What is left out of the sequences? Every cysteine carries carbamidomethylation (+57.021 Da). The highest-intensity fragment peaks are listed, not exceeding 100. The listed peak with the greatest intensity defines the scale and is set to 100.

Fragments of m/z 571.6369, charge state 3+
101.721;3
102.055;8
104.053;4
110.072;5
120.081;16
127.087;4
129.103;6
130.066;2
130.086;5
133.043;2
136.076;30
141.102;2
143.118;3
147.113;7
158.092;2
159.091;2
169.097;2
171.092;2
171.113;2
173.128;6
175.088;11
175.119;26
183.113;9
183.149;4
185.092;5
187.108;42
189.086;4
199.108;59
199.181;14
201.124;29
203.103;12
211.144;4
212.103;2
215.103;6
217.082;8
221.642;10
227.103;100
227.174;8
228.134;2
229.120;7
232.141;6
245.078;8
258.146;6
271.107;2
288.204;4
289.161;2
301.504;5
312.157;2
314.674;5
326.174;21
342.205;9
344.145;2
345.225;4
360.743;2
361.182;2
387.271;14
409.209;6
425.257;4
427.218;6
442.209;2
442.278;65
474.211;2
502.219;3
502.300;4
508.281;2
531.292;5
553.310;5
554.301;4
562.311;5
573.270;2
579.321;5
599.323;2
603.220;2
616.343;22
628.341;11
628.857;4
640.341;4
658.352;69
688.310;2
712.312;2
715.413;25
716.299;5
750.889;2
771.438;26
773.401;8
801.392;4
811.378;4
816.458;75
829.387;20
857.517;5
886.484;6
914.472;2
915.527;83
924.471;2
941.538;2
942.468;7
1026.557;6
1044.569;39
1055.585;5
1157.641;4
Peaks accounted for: 175.119 [y1], 232.141 [y2], 345.225 [y3], 442.278 [y4], 221.642 [y4^2], 658.352 [y6], 771.438 [y7], 941.538 [y9], 1055.585 [y11], 227.174 [b2], 342.205 [b3], 829.387 [b9], 942.468 [b10], 158.092 [y1-17], 553.310 [y5-18], 640.341 [y6-18], 811.378 [b9-18], 924.471 [b10-18], 199.181 [a2], 801.392 [a9], 914.472 [a10], 228.134 [int(GGL)], 427.218 [int(LSEP)], 102.055 [imm E], 133.043 [imm C(cam)]
Assignment: ILDVGCGGGLLSEPLGR [almost certain]
Formula: C73H125N21O24S
Mass error: -2.2 ppm
Share of listed intensity explained: 27%
Bond coverage: 11 of 16
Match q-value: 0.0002
Measured neutral mass: 1711.889 Da

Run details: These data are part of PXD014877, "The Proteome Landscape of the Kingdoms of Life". The sample: organism: Gallus gallus; fraction: high-pH fraction 7. Enzyme used for proteolysis: trypsin. Fragmentation was carried out by HCD, with Q Exactive as the instrument.